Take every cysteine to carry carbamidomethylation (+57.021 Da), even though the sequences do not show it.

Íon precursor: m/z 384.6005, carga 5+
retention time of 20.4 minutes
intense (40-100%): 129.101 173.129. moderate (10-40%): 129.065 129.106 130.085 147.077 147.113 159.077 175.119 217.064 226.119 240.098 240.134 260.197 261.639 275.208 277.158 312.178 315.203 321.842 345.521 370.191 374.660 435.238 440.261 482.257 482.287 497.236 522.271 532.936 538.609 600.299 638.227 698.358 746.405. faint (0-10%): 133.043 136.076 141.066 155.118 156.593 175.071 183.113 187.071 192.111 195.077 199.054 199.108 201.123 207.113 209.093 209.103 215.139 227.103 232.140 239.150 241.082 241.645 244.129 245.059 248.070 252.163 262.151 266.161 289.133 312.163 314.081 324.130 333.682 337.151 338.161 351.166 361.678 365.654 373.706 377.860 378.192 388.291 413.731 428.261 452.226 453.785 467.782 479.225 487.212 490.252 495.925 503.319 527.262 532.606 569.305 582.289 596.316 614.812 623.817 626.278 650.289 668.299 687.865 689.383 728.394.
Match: SSIEQKEENKGGEDKLK 99%
Theoretical neutral mass: 1917.9643 Da
Error: +0.9 ppm
Explained intensity: 25%
Bond coverage: 9 of 16
Protein: 14-3-3 protein epsilon (YWHAE, P62258)
Protein's organism: Homo sapiens
Observed mass: 1917.966 Da
Peaks accounted for: y1-H2O at 129.10 | y1-NH3 at 130.09 | a2 at 147.08 | y1 at 147.11 | b2 at 175.07 | y4²⁺ at 252.16 | y2 at 260.20 | y7²⁺ at 373.71 | y3 at 388.29 | y4 at 503.32 | y11-H2O²⁺ at 614.81 | y11²⁺ at 623.82 | y12²⁺ at 687.87 | y6 at 689.38 | y7-H2O at 728.39 | y7 at 746.41

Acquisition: Derived from Homo sapiens. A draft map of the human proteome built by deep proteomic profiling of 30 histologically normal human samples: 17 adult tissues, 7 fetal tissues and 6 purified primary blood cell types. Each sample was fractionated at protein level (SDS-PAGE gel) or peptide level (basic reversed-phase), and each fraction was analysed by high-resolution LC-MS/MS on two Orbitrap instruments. Frag. method: HCD.